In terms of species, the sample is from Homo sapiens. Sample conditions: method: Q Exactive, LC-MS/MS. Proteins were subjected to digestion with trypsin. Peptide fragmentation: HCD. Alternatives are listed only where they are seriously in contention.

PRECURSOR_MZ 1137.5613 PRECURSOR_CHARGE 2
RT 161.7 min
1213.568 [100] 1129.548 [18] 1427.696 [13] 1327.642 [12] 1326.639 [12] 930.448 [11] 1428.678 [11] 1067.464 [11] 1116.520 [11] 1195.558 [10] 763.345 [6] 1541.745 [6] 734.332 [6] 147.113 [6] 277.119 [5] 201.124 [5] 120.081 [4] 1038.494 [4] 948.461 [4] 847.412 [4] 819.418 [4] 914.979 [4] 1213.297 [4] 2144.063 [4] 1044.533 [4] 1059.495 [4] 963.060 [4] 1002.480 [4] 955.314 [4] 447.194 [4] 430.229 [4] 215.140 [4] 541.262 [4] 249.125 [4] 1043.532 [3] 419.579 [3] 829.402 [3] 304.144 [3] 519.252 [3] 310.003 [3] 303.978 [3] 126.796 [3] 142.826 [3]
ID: FELESGALTLPGGPAASGDELDK - secure
PTMs: none; Formula: C99H156N24O37; Calculated mass: 2273.1063 Da; Cleavages seen: 11 of 22; Protein match: Histone-lysine N-methyltransferase 2D (KMT2D, O14686); Residues: 3213-3235
What each peak is: 120.081 -> immonium F, 147.113 -> y1, 215.140 -> internal-LT, 249.125 -> a2, 277.119 -> b2, 519.252 -> b4, 734.332 -> b7, 763.345 -> y7, 819.418 -> a8, 829.402 -> b8-H2O, 847.412 -> b8, 930.448 -> b9-H2O, 948.461 -> b9, 1002.480 -> y10, 1043.532 -> b10-H2O, 1044.533 -> b10-H2O isotope, 1059.495 -> y11, 1116.520 -> y12, 1195.558 -> y13-H2O, 1213.568 -> y13, 1326.639 -> y14, 1327.642 -> y14 isotope, 1427.696 -> y15